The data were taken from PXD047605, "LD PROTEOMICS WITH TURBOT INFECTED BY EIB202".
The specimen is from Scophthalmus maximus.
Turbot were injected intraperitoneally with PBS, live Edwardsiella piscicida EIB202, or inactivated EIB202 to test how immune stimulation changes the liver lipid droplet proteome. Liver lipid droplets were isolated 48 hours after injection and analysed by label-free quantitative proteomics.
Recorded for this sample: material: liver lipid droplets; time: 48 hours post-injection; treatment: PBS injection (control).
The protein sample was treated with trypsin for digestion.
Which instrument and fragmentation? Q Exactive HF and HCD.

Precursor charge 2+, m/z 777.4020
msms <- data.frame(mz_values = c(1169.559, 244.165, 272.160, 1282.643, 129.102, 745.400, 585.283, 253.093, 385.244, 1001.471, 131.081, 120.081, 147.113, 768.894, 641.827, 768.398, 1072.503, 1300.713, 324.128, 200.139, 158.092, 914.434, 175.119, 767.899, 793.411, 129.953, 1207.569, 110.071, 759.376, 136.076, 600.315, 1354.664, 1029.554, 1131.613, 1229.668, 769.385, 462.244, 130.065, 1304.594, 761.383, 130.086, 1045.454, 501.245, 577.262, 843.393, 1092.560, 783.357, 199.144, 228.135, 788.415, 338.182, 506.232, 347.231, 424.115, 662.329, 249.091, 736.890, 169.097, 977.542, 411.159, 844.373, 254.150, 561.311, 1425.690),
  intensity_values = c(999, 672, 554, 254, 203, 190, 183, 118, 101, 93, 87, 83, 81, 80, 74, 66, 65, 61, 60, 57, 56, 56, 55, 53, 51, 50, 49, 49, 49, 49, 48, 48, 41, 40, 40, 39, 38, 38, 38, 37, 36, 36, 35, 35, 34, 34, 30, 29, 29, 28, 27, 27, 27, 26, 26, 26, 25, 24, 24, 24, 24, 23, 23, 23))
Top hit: KAFDDAIAM[Oxidation]LDTVK
Posterior probability: 90%
Mods: oxidation on M9
Theoretical neutral mass: 1552.7807 Da
Precursor error: +5.6 ppm
Intensity explained: 20%
Bonds covered: 8 of 13
Neutral mass: 1552.789 Da
What each peak is: [(147.113, "y1"), (347.231, "y3"), (793.411, "y7"), (977.542, "y9"), (1354.664, "y12"), (1425.690, "y13"), (200.139, "b2"), (462.244, "b4"), (577.262, "b5"), (761.383, "b7"), (1092.560, "b10"), (1207.569, "b11"), (129.102, "y1-H2O"), (130.086, "y1-NH3"), (745.400, "precursor-CH4SO 2+"), (768.398, "precursor-H2O 2+"), (768.894, "precursor-NH3 2+"), (120.081, "immonium F")]